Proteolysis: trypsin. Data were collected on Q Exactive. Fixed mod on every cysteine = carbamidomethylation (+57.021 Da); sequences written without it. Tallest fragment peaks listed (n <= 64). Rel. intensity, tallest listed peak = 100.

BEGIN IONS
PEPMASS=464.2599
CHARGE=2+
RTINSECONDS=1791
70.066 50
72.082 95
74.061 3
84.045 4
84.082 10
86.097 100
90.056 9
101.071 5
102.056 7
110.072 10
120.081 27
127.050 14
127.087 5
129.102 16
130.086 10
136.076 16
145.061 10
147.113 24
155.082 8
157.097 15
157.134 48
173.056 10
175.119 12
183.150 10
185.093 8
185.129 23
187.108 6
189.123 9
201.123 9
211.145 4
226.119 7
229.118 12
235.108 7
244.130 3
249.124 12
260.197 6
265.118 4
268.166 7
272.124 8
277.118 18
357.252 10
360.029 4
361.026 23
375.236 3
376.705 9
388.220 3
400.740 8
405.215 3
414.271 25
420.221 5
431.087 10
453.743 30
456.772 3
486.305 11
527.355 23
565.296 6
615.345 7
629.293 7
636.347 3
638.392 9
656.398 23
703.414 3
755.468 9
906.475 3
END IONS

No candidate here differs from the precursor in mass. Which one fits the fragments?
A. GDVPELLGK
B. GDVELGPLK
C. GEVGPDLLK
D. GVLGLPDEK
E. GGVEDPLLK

B.

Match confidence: 0.99
Annotation: P immonium (70.066); V immonium (72.082); E-18 immonium (84.045); K-17 immonium (84.082); L/I immonium (86.097); E immonium (102.056); int(GP-28) (127.087); y1-18 (129.102); y1-17 (130.086); a2 (145.061); y1 (147.113); int(GP) (155.082); b2 (173.056); int(PL-28) (183.150); int(VE-28) (201.123); int(PL) (211.145); int(VE) (229.118); a3 (244.130); y2 (260.197); int(LGP) (268.166); b3 (272.124); y3 (357.252); y4 (414.271); y5 (527.355); y6-18 (638.392); y6 (656.398); y7 (755.468)